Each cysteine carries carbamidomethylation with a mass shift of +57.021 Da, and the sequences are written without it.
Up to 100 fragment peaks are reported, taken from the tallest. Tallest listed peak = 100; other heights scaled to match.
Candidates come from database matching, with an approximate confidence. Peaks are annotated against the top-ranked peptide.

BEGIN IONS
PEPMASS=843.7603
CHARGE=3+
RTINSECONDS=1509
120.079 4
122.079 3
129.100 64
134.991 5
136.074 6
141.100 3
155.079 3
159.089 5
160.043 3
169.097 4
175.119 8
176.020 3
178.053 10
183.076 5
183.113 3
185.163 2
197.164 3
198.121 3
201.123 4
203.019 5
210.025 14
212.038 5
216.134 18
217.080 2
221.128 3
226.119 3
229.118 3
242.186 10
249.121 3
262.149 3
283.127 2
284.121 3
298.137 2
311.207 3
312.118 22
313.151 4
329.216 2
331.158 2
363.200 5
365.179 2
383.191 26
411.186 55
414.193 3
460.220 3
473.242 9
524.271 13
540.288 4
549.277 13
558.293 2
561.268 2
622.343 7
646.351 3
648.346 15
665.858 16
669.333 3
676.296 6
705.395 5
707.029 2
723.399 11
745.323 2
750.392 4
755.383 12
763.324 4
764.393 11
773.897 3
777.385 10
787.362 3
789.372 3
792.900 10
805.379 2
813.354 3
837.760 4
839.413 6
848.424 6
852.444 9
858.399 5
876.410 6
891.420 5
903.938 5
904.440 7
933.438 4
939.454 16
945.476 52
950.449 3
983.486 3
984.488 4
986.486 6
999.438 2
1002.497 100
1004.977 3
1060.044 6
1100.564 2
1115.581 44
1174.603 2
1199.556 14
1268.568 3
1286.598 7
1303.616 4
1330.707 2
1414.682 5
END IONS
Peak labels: y1 +R at 175.119 | y2 +S at 262.149 | y3 +T at 363.200 | y4 +W at 549.277 | y5 +V at 648.346 | y6 +E at 777.385 | y7 +A at 848.424 | y8 +P at 945.476 | y8^2+ at 473.242 | y9 +G at 1002.497 | y10 +L at 1115.581 | y10^2+ at 558.293 | y11^2+ +K at 622.343 | y12 +S at 1330.707 | y12^2+ at 665.858 | y14^2+ +TD at 773.897 | y15^2+ +M at 839.413 | y16^2+ +E at 903.938 | y17^2+ +A at 939.454 | y19^2+ +LK at 1060.044 | b2 +[Gln->pyro-Glu]-QA at 183.076 | b3 +E at 312.118 | b4 +V at 411.186 | b5 +L at 524.271 | b7 +KA at 723.399 | b8 +E at 852.444 | b9 +M at 983.486 | b11 +TD at 1199.556 | b12 +S at 1286.598 | b13 +K at 1414.682 | b14^2+ +L at 764.393 | b15^2+ +G at 792.900 | y9-H2O at 984.488 | y20-H2O^2+ at 1100.564 | b7-H2O at 705.395 | b12-H2O at 1268.568 | b14-H2O^2+ at 755.383 | a2 at 155.079 | a3 at 284.121 | a4 at 383.191 | prec-H2O^3+ at 837.760 | PA internal at 169.097 | SK-H2O internal at 198.121 | EV-CO internal at 201.123 | SK internal at 216.134 | TD internal at 217.080 | GPA internal at 226.119 | EV internal at 229.118 | LK internal at 242.186 | PAE internal at 298.137 | SKL-H2O internal at 311.207 | DSK-H2O internal at 313.151 | SKL internal at 329.216 | DSK internal at 331.158 | KAEM internal at 460.220 | imm. W at 159.089 | y16^2+ isotope at 904.440
Candidate sequences: {"[Gln->pyro-Glu]-QAEVLKAEMTDSKLGPAEVWTSR": "high, 99%"}
PTMs: cyclisation to pyroglutamate on the N-terminus | Formula: C110H177N29O37S | Calculated monoisotopic mass: 2528.2581 Da | Explained intensity: 73% | Bond coverage: 20 of 22 | Protein: Nonsense-mediated mRNA decay factor SMG7 (Smg7, Q5RJH6) | Protein positions: 11-33 | Taxon: Mus musculus | Neutral mass: 2528.259 Da

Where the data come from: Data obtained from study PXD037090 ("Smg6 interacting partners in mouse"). Sample origin: Mus musculus. Conditions of this sample: material: testis lysate; treatment: immunoprecipitation with anti-SMG7. Protease used: trypsin. Fragmentation by HCD; spectra measured on LTQ Orbitrap Elite.